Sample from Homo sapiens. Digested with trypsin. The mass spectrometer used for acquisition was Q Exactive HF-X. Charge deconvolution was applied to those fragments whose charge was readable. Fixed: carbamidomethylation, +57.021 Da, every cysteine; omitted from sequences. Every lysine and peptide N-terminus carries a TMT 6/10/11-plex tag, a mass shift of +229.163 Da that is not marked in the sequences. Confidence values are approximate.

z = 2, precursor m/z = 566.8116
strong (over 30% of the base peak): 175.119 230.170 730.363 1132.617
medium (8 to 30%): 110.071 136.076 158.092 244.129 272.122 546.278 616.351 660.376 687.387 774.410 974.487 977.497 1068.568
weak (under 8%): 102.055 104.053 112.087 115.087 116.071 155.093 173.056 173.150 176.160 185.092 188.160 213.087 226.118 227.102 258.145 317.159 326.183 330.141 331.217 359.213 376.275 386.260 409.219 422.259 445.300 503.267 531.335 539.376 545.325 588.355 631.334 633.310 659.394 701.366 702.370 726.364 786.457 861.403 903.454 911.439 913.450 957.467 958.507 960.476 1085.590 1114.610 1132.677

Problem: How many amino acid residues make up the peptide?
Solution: Peptide length = 9 residues.

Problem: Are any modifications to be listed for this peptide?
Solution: None to report.

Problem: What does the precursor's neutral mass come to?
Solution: 1131.609 Da [(m/z − 1.00728) × 2].

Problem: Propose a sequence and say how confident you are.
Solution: EGSLAVGDR
Match confidence: firm

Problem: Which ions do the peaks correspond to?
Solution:
175.119: y1
774.410: y8
359.213: b1
503.267: b3
616.351: b4
687.387: b5
786.457: b6
958.507: b8
158.092: y1-NH3
330.141: y3-NH3
331.217: a1
588.355: a4
659.394: a5
1132.617: precursor
258.145: internal-GSL
272.122: internal-VGD
102.055: Imm-E
112.087: Imm-R-NH3
230.170: cleaved tag

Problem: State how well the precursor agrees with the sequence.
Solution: Error in ppm: 0.0 (calculated m/z 566.8116).